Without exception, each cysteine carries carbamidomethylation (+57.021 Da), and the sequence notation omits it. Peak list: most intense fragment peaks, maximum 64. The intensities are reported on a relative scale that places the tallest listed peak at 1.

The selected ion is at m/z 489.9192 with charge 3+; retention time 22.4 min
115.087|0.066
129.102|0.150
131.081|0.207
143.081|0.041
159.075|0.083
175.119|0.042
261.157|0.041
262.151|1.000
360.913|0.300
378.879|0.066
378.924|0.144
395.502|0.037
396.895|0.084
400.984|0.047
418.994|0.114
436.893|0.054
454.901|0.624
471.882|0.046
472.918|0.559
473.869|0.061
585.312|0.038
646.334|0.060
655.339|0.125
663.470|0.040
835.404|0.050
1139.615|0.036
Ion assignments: y2 +NK = 261.16; y2^2+ = 131.08; y12^2+ = 655.34; b2 +SA = 159.08; y1-18 = 129.10; y12-18^2+ = 646.33
Best candidate: SAGTGDSKFDKLNK - 0.60
Observed mass: 1466.736 Da

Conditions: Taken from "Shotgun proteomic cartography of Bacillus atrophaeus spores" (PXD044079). The sample analysed here came from Bacillus atrophaeus ATCC 9372. The sample: strain: ATCC 9372; material: spores; extract: SDS-PAGE single band, trypsin digest. Digested with trypsin. Mass spectrometer used: Q Exactive HF.